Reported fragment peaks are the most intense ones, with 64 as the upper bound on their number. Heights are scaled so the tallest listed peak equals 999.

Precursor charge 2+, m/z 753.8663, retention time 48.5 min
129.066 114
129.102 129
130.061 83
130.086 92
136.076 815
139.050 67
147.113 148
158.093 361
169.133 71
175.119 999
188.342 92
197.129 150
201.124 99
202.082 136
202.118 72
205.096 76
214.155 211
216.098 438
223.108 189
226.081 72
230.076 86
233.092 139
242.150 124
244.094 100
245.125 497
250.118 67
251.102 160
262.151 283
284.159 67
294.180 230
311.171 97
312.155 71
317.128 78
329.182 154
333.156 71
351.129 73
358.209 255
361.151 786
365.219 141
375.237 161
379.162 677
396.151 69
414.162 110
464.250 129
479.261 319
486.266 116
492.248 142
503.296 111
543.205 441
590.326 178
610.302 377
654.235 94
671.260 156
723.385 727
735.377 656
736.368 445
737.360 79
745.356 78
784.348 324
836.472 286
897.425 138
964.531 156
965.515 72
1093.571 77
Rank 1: [-17.0265]-QTSNEQILMNAFK
Posterior probability: 0.99
Modified residues: cyclisation to pyroglutamate on the N-terminus
Formula: C65H103N17O22S
Precursor error: -0.3 ppm
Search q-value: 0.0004
Protein match: Myosin regulatory light chain (mlcR, P13833)
Stretches of unproven order: Q1-N4
Annotated peaks:
| m/z | ion |
|---|---|
| 723.385 | y6 |
| 543.205 | b5 |
| 610.302 | y5 |
| 784.348 | b7 |
| 479.261 | y4 |
| 836.472 | y7 |
| 294.180 | y2 |
| 671.260 | b6 |
| 964.531 | y8 |
| 147.113 | y1 |
| 365.219 | y3 |
| 897.425 | b8 |
| 129.102 | y1-18 |
| 414.162 | b4 |
| 654.235 | b6-17 |
| 130.086 | y1-17 |
| 745.356 | precursor-17(2+) |
| 317.128 | MNA internal |
| 1093.571 | y9 |
| 333.156 | NAF internal |
| 396.151 | b4-18 |

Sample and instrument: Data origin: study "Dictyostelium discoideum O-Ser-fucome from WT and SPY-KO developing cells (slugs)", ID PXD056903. Source species: Dictyostelium discoideum. The sample: strain: AX3; genotype: wild type; treatment: immunoprecipitation with anti-O-Ser-fucose antibody; extract: anti-FOS immunoprecipitate. Cleavage enzyme: trypsin. Spectra from Q Exactive Plus, fragmentation method HCD.